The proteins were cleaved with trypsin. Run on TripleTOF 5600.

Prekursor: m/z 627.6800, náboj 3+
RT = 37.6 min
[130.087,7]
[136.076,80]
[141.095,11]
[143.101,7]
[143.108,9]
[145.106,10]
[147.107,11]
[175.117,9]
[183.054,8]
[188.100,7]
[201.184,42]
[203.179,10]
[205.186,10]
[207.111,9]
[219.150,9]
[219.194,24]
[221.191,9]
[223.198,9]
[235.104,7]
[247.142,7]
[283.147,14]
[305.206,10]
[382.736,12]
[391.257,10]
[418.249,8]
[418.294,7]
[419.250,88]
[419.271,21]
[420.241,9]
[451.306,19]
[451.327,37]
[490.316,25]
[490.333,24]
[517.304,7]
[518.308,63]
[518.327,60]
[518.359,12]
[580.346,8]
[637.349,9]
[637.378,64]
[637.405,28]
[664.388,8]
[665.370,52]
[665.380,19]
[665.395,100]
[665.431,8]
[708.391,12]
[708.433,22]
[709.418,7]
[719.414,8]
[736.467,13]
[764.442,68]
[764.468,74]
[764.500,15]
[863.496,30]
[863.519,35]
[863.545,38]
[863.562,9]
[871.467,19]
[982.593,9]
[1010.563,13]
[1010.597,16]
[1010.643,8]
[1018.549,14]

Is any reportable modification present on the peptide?
Yes, it has an iTRAQ 8-plex tag on the N-terminus and an iTRAQ 8-plex tag on K11.

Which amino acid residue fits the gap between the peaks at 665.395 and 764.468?
The interval measures 99.073 and matches valine (V), residue mass 99.068.

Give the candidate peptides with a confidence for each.
[iTRAQ8plex]-NVFVVFYAGEK[iTRAQ8plex], probability 99%

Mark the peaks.
136.076 imm Y, 207.111 int YA-CO, 219.150 int VF-CO, 235.104 int YA, 247.142 int VF, 391.257 a1, 419.250 b1, 451.327 y1, 490.333 a2, 518.327 b2, 580.346 y2, 637.378 y3, 637.405 a3, 665.395 b3, 708.433 y4, 736.467 a4, 764.468 b4, 863.519 b5, 871.467 y5, 982.593 a6, 1010.597 b6, 1018.549 y6

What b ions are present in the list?
b1, b2, b3, b4, b5 and b6.

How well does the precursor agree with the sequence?
From the calculated m/z, 627.6959, an error of -25.3 ppm follows.